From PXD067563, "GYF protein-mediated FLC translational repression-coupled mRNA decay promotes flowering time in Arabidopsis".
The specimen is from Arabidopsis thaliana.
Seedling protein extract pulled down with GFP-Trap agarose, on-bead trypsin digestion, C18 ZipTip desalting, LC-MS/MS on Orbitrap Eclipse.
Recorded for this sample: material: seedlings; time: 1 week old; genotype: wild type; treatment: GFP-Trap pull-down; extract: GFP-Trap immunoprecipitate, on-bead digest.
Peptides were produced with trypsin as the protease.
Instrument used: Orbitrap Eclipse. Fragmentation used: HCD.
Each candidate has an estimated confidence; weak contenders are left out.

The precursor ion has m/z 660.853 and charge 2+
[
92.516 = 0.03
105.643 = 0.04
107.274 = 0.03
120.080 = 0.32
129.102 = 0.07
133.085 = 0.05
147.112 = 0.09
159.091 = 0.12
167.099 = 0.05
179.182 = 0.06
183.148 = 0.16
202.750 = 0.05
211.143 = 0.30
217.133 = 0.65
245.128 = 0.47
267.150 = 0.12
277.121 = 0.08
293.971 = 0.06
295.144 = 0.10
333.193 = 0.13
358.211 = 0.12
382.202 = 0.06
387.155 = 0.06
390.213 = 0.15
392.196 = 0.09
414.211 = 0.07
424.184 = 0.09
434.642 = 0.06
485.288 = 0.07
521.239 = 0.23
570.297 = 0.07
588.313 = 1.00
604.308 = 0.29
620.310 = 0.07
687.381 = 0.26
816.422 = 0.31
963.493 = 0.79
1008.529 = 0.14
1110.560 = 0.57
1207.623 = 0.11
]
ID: LPFFEVPTGWK (0.99)
Mods: none
Elemental formula: C67H93N13O15
Matched intensity: 88%
Bonds covered: 9 of 10
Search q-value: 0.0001
Neutral mass: 1319.691 Da
Residues whose order the peaks leave open: P7-T8
Fragment annotation:
[
92.516 = 0.03 [unassigned]
105.643 = 0.04 [unassigned]
107.274 = 0.03 [unassigned]
120.080 = 0.32 [imm(F)]
129.102 = 0.07 [y1-H2O]
133.085 = 0.05 [unassigned]
147.112 = 0.09 [y1]
159.091 = 0.12 [imm(W)]
167.099 = 0.05 [unassigned]
179.182 = 0.06 [unassigned]
183.148 = 0.16 [a2]
202.750 = 0.05 [unassigned]
211.143 = 0.30 [b2]
217.133 = 0.65 [int(PF-CO)]
245.128 = 0.47 [int(PF)]
267.150 = 0.12 [int(FF-CO)]
277.121 = 0.08 [unassigned]
293.971 = 0.06 [unassigned]
295.144 = 0.10 [int(FF)]
333.193 = 0.13 [y2]
358.211 = 0.12 [b3]
382.202 = 0.06 [unassigned]
387.155 = 0.06 [unassigned]
390.213 = 0.15 [y3]
392.196 = 0.09 [int(PFF)]
414.211 = 0.07 [unassigned]
424.184 = 0.09 [int(FFE)]
434.642 = 0.06 [unassigned]
485.288 = 0.07 [unassigned]
521.239 = 0.23 [int(PFFE)]
570.297 = 0.07 [y5-H2O]
588.313 = 1.00 [y5]
604.308 = 0.29 [y10^2+]
620.310 = 0.07 [int(PFFEV)]
687.381 = 0.26 [y6]
816.422 = 0.31 [y7]
963.493 = 0.79 [y8]
1008.529 = 0.14 [unassigned]
1110.560 = 0.57 [y9]
1207.623 = 0.11 [y10]
]